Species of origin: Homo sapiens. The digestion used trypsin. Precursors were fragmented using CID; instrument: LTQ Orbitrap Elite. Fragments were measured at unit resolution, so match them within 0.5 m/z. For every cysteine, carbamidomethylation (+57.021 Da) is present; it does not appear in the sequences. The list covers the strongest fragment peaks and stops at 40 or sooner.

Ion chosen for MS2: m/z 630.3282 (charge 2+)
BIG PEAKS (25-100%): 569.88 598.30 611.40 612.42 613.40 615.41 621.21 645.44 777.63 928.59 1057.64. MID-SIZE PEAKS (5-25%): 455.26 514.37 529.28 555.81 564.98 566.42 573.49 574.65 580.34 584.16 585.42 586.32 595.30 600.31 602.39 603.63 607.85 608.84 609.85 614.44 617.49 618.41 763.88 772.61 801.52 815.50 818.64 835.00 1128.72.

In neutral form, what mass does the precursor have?
Evaluating 2 × (m/z − 1.00728) gives 1258.642 Da.

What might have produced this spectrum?
EGNASGVSLLEAL, probability 99%

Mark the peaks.
b7 (615.41), precursor-H2O^2 (621.21), y6 (645.44), y8 (801.52), b9 (815.50), b10 (928.59), b11 (1057.64), b12 (1128.72)

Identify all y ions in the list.
y6 and y8.

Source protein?
Elongation factor 1-alpha 2 (EEF1A2, Q05639), residues 220 to 232.

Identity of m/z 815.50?
The ion b9 gives the peak at m/z 815.50; it corresponds to the first 9 residues (EGNASGVSL), charge 1+.